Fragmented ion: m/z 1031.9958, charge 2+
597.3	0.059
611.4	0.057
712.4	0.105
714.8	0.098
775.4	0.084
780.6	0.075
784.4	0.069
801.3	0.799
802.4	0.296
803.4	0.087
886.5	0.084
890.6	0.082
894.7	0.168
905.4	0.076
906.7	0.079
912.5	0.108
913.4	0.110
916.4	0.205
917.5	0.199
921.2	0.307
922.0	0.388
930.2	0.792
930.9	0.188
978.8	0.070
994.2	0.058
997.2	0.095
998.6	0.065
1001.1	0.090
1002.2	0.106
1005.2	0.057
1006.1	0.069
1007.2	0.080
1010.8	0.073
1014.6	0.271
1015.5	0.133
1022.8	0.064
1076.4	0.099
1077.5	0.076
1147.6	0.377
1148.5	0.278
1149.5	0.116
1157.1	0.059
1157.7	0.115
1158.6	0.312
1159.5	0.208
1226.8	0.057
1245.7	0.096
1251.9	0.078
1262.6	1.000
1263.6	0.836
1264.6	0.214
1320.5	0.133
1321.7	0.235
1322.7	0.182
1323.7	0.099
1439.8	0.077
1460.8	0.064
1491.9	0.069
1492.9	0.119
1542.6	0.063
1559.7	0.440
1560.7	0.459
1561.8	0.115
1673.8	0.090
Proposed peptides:
  GPIENLSDHLADPTVNNAW: very high
PTMs: none | Molecular formula: C90H135N25O31 | Calculated monoisotopic mass: 2061.9756 Da | Matched intensity: 52% | Bond coverage: 8 of 18 | Precursor neutral mass: 2061.977 Da | Peptide ends: one end was not made by the enzyme
Peaks accounted for: 780.6 [b15²⁺], 784.4 [y7-NH3], 801.3 [y7], 802.4 [y7 iso1], 894.7 [b17²⁺], 916.4 [y8], 930.2 [b18²⁺], 1147.6 [b11], 1148.5 [b11 iso1], 1262.6 [b12], 1263.6 [b12 iso1], 1439.8 [y13], 1460.8 [b14], 1542.6 [b15-NH3], 1559.7 [b15], 1560.7 [b15 iso1], 1673.8 [b16]

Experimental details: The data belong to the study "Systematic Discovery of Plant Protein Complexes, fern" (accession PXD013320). The sample comes from Ceratopteris richardii. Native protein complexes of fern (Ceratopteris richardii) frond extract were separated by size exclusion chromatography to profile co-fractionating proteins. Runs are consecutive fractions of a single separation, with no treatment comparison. Sample details: run type: fraction series; material: frond extract; extract: native extract, size exclusion chromatography. Digestion protease: trypsin. The measurements were made on Orbitrap Fusion. Fragment masses are of low resolution, good to about 0.5 m/z.